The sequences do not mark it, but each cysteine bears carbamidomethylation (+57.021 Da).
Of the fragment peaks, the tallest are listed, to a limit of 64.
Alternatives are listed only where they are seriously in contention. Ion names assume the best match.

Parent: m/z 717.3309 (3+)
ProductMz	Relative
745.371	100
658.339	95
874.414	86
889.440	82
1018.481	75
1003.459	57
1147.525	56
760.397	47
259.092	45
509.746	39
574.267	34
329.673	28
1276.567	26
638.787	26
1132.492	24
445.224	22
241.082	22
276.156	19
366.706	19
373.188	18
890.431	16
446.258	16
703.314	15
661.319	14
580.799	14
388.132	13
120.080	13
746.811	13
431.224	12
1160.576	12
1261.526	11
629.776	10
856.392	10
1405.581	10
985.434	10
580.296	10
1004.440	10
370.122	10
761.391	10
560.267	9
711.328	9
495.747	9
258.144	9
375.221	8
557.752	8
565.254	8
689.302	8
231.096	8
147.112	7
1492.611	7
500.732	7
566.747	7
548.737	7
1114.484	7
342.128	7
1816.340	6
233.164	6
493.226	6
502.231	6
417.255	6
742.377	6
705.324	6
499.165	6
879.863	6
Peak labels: y1+ +K at 147.112, y2+ +E at 276.156, y3+ +V at 375.221, y4+ +A at 446.258, y6+ +PD at 658.339, y6++ at 329.673, y7+ +S at 745.371, y7++ at 373.188, y8+ +E at 874.414, y9+ +E at 1003.459, y9++ at 502.231, y10+ +E at 1132.492, y10++ at 566.747, y11+ +E at 1261.526, b3+ +FLR at 417.255, b5+ +ED at 661.319, b6+ +V at 760.397, b7+ +E at 889.440, b7++ at 445.224, b8+ +E at 1018.481, b8++ at 509.746, b9+ +E at 1147.525, b9++ at 574.267, b10+ +E at 1276.567, b10++ at 638.787, b11++ +E at 703.314, b12++ +S at 746.811, y2-H2O+ at 258.144, y8-H2O+ at 856.392, y9-H2O+ at 985.434, y9-H2O++ at 493.226, y10-H2O+ at 1114.484, y10-H2O++ at 557.752, b6-H2O+ at 742.377, b8-H2O++ at 500.732, b9-H2O++ at 565.254, b10-H2O++ at 629.776, b15-NH3++ at 879.863, a2+ at 233.164, parent-H2O+++ at 711.328, int. EE-CO at 231.096, int. EE-H2O at 241.082, int. EE at 259.092, int. EEE-H2O at 370.122, int. EEE at 388.132, imm(F) at 120.080
Candidate: FLREDVEEEEESPDAVEK - secure
Modifications: none
Precursor mass error: +0.5 ppm
Share of listed intensity explained: 87%
Bonds covered: 13 of 17
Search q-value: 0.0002
Protein match: Putative G3BP-like protein (nxt3, O94260)
Protein positions: 134-151

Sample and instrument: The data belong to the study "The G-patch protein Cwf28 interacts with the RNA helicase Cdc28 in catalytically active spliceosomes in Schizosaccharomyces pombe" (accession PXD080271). The origin of the sample is Schizosaccharomyces pombe. The sample: strain: h- cwf28-TAP::KanMX4; genotype: Cwf28 C-terminally TAP-tagged; material: tandem affinity purification eluate from cells; treatment: bait: Cwf28-TAP; medium: YE + 5S, 32 °C; extract: tandem affinity purification, tryptic digest. Peptides were produced with trypsin as the protease. Fragmentation was carried out by HCD, with LTQ Orbitrap Elite as the instrument.